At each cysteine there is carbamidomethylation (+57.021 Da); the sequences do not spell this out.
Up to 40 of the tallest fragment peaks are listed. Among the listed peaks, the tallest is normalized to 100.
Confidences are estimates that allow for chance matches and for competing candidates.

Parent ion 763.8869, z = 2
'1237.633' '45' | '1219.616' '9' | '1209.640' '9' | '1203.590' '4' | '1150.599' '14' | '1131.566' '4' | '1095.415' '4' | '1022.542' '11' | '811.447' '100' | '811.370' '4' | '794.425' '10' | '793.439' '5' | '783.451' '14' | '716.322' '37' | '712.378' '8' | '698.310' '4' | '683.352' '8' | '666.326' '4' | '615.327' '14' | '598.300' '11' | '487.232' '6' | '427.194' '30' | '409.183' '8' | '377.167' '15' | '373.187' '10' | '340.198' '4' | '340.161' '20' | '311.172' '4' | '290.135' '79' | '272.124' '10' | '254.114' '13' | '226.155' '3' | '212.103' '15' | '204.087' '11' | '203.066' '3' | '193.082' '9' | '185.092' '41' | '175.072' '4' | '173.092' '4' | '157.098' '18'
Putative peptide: KPFQNPVPNQSPSS (prob. 0.99)
Mods: none | Calculated monoisotopic mass: 1525.7525 Da | Mass error: +4.4 ppm | Explained intensity: 90% | Source protein: Interleukin-4 receptor subunit alpha (Il4r, P16382) | Protein positions: 632-645 | Taxon: Mus musculus | Residues whose order the peaks leave open: K1-P2, F3-N5, P8-N9
Identified fragments: {"b7": 811.45, "y3": 290.14, "b11": 1237.63, "internal SP": 185.09, "y7": 716.32, "internal PNQS": 427.19, "internal QNP": 340.16, "internal SP-CO": 157.10, "y4": 377.17, "internal NP": 212.10, "b5": 615.33, "a7": 783.45, "b10": 1150.60, "b9": 1022.54, "b5-NH3": 598.30, "b7-NH3": 794.43, "y3-H2O": 272.12, "internal PFQ": 373.19, "a11": 1209.64, "y2": 193.08, "b11-H2O": 1219.62, "b6": 712.38, "internal PFQNPV": 683.35, "internal PFQN": 487.23, "b7-H2O": 793.44, "y2-H2O": 175.07, "internal NPV": 311.17, "y7-H2O": 698.31, "b2": 226.16}

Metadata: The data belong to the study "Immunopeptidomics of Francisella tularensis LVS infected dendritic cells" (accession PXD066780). No protease step here; the peptides were measured undigested. Instrument for these spectra: Q Exactive.